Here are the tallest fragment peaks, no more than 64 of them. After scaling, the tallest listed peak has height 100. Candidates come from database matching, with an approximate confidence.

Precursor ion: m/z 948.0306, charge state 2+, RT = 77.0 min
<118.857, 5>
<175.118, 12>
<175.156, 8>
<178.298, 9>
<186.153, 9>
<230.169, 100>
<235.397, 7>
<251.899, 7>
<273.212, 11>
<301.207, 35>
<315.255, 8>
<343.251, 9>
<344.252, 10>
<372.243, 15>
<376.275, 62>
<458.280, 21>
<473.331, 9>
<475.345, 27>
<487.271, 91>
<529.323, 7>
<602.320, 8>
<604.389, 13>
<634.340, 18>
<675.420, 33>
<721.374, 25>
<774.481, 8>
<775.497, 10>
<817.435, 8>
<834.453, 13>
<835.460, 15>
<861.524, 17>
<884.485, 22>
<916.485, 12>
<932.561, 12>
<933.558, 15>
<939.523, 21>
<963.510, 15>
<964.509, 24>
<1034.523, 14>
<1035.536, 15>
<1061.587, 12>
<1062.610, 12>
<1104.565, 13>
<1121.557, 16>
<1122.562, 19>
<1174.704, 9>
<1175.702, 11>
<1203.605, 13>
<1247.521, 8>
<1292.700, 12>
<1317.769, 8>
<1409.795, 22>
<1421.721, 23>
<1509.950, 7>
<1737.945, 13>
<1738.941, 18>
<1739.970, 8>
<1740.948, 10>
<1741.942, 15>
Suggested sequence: [TMT6plex]-AADFSLEASVAEVK[TMT6plex]
How sure: firm, 99%
Bond coverage: 13 of 13
Organism: Mus musculus
Stretches of unproven order: none
Matched peaks:
* 376.275 = y1 +K[TMT6plex]
* 475.345 = y2 +V
* 604.389 = y3 +E
* 675.420 = y4 +A
* 774.481 = y5 +V
* 861.524 = y6 +S
* 932.561 = y7 +A
* 1061.587 = y8 +E
* 1174.704 = y9 +L
* 301.207 = b1 +[TMT6plex]-A
* 372.243 = b2 +A
* 487.271 = b3 +D
* 634.340 = b4 +F
* 721.374 = b5 +S
* 834.453 = b6 +L
* 963.510 = b7 +E
* 1034.523 = b8 +A
* 1121.557 = b9 +S
* 273.212 = a1
* 344.252 = a2
* 939.523 = prec-NH3^2+
* 230.169 = tag ion
* 1035.536 = b8 isotope
* 1122.562 = b9 isotope
* 1175.702 = y9 isotope

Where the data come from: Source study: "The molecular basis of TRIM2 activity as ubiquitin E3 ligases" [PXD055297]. Species listed for the study: Homo sapiens and Mus musculus. The sample: method: TMT isobaric labelling, high pH reversed-phase fractionation, nanoLC-MS/MS DDA; fraction: fraction 11. The peptides come from proteins digested with trypsin. Fragmentation = HCD.